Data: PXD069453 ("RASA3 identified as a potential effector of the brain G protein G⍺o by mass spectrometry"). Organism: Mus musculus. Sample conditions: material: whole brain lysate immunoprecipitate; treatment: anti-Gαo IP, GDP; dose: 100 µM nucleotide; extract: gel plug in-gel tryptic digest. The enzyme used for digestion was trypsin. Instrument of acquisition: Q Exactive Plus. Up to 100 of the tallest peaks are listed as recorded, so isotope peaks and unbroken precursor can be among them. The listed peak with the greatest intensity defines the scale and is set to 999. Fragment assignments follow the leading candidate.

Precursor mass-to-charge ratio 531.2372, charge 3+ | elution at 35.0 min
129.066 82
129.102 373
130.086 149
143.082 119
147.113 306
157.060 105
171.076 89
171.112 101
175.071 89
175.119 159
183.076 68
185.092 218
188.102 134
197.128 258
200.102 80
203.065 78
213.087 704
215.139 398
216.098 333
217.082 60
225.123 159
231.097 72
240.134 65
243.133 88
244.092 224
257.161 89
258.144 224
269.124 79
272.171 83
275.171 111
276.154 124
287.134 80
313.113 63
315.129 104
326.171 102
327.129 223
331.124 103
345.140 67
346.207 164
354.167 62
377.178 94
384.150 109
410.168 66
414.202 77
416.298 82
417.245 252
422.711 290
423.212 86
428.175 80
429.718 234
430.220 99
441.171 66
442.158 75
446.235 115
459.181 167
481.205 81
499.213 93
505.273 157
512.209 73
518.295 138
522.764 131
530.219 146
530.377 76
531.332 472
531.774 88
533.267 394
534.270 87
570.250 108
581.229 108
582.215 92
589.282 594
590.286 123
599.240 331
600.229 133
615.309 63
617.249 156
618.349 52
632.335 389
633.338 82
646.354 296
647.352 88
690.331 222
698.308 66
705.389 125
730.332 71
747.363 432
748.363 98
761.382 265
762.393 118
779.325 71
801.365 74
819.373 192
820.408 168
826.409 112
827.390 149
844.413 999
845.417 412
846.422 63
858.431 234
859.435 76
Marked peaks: 129.102: y1-H2O; 130.086: y1-NH3; 147.113: y1; 188.102: a2; 216.098: b2; 257.161: y2-H2O; 258.144: y2-NH3; 269.124: QAS-H2O internal; 275.171: y2; 287.134: QAS internal; 313.113: b3-H2O; 315.129: DQA internal; 327.129: PDN internal; 331.124: b3; 345.140: TDQ internal; 346.207: y3; 414.202: y8-NH3++; 417.245: y4; 422.711: y8++; 423.212: y8++ M+1; 428.175: PDNT internal; 441.171: b4-H2O; 442.158: b4-NH3; 459.181: b4; 499.213: PDNTA internal; 512.209: b5-H2O; 518.295: y5; 570.250: PDNTAA internal; 599.240: b6-H2O; 600.229: b6-NH3; 615.309: y6-NH3; 617.249: b6; 632.335: y6; 633.338: y6 M+1; 730.332: y7-NH3; 747.363: y7; 748.363: y7 M+1; 826.409: y8-H2O; 827.390: y8-NH3; 844.413: y8; 845.417: y8 M+1; 846.422: y8 M+2
Candidate: NTDQASMPDNTAAQK (99%)
PTMs: none
Elemental formula: C62H102N20O27S
Precursor error: -2.9 ppm
Intensity explained: 46%
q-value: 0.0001
Measured neutral mass: 1590.690 Da
Likely also present: ELDSLKSDR (2+), giving 175.119: y1; 243.133: b2; 377.178: y3; 505.273: y4; 705.389: y6; 820.408: y7